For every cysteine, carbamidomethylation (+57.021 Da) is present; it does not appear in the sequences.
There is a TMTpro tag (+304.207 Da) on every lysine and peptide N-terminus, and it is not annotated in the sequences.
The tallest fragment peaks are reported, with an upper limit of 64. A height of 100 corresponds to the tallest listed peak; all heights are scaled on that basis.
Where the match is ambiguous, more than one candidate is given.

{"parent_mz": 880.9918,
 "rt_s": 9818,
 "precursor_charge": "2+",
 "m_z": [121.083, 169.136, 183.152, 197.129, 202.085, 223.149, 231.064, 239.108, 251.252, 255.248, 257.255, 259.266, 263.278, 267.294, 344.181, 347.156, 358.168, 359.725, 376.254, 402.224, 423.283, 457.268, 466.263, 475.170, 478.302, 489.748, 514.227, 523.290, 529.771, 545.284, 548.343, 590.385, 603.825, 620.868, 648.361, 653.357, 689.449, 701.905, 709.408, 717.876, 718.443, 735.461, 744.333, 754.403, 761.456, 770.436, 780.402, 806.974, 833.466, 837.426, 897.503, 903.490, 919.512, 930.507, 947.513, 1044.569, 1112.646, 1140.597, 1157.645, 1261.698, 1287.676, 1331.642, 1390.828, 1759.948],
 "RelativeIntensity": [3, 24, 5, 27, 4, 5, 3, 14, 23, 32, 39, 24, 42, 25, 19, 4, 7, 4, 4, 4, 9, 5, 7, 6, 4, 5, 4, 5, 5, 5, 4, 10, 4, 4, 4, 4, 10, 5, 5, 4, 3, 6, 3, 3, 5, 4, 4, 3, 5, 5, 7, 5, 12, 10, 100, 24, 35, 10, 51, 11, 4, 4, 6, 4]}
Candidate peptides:
1) ATLQDNPLFLPVE - very high, 99%
Mods: only the fixed ones
Precursor mass error: +0.5 ppm
Matched intensity: 32%
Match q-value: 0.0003
Termini: one end was not made by the enzyme
Order not fixed by the main ion series: T2-L3, P11-E13
Fragment assignments:
344.181 y3
376.254 b1
457.268 y4
590.385 b3
718.443 b4
833.466 b5
919.512 a6
947.513 b6
1044.569 b7
1157.645 b8
1287.676 b9-17

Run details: The origin of the sample is Cricetulus griseus. Sample details: run type: fraction series; strain: CHO-K1 GS; material: cells; extract: tryptic peptides, high pH reversed-phase fraction; fraction: fraction 2. Proteins were digested with trypsin. Run on timsTOF Pro.